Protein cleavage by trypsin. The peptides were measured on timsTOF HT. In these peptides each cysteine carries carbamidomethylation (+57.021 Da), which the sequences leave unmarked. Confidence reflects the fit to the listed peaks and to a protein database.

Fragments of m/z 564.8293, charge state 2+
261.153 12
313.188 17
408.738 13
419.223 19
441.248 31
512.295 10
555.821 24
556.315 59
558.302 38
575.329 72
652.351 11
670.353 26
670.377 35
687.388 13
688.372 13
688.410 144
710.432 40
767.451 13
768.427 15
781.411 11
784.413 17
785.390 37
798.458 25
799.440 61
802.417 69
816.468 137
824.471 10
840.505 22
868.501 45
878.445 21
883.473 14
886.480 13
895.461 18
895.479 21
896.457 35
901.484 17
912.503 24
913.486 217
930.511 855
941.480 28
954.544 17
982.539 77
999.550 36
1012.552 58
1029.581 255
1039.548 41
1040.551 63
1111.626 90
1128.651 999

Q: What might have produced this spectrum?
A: VVNQIRGTNK
Posterior probability: 99%

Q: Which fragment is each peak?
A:
ion	m/z
y2	261.15
y4	419.22
y5	575.33
y6	688.41
y7	816.47
y7^2	408.74
y8	930.51
y9	1029.58
b3	313.19
b4	441.25
b6	710.43
b7	767.45
b8	868.50
b9	982.54
y5-NH3	558.30
y7-H2O	798.46
y7-NH3	799.44
y8-H2O	912.50
y8-NH3	913.49
y9-NH3	1012.55
a8	840.51
a9	954.54
parent-H2O^2	555.82
parent-NH3^2	556.32
parent	1128.65
internal NQIR	512.30

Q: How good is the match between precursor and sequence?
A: That is an error of +2.6 ppm, since the calculated m/z is 564.8278.

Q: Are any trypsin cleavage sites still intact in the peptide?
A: The enzyme failed to cut after R6, giving a count of 1.

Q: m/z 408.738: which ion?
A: That's y7^2 at m/z 408.738, in other words the last 7 residues (QIRGTNK), charge 2+.